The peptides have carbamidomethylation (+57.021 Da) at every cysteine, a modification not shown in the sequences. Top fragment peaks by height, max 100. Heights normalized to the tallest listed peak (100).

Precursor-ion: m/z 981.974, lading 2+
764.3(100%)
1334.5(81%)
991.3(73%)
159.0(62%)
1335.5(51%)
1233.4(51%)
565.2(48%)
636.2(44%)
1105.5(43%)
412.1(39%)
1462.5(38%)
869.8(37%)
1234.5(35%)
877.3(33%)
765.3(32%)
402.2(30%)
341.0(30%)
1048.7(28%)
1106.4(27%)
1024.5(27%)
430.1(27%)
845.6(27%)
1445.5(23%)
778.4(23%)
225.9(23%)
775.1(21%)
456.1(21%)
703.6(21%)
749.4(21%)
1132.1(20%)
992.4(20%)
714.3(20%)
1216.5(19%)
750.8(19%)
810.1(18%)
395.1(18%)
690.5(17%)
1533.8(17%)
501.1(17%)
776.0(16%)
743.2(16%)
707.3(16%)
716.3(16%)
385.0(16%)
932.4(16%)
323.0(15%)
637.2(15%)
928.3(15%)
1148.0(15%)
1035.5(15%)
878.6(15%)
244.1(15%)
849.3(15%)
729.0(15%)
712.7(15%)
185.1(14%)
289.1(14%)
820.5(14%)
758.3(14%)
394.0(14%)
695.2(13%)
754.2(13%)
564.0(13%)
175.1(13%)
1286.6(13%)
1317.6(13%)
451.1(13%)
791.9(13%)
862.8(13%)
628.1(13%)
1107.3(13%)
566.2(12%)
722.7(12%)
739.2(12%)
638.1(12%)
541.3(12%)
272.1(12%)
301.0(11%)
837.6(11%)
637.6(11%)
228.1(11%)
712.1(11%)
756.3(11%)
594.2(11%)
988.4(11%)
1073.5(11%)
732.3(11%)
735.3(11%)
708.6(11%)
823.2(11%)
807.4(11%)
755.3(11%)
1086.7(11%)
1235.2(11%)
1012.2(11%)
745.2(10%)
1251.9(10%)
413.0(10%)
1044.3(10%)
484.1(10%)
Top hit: ENWAQTQNNLGAAYINR
Certainty: 99%
PTMs: none; Formula: C84H127N27O28; Calculated monoisotopic mass: 1961.9344 Da; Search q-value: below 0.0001; From protein: TPR repeat (Tery_2481, Q111Y5); Order taken from the database: E1-N2
Explained peaks: 159.0: W immonium, 175.1: y1, 225.9: b2-H2O, 244.1: b2, 289.1: y2, 402.2: y3, 412.1: b3-H2O, 430.1: b3, 484.1: b4-NH3, 501.1: b4, 565.2: y4, 566.2: y4 isotope, 636.2: y5, 637.2: y5 isotope, 707.3: y6, 712.1: b6-H2O, 764.3: y7, 765.3: y7 isotope, 877.3: y8, 991.3: y9, 992.4: y9 isotope, 1105.5: y10, 1106.4: y10 isotope, 1216.5: y11-NH3, 1233.4: y11, 1234.5: y11 isotope, 1317.6: y12-NH3, 1334.5: y12, 1335.5: y12 isotope, 1462.5: y13, 1533.8: y14

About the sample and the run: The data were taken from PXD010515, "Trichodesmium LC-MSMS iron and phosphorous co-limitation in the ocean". The sample was sourced from Trichodesmium erythraeum IMS101. Sample conditions: strain: IMS101. Digested with trypsin. Which instrument? Orbitrap Fusion. Expect fragment mass errors of up to 0.5 m/z.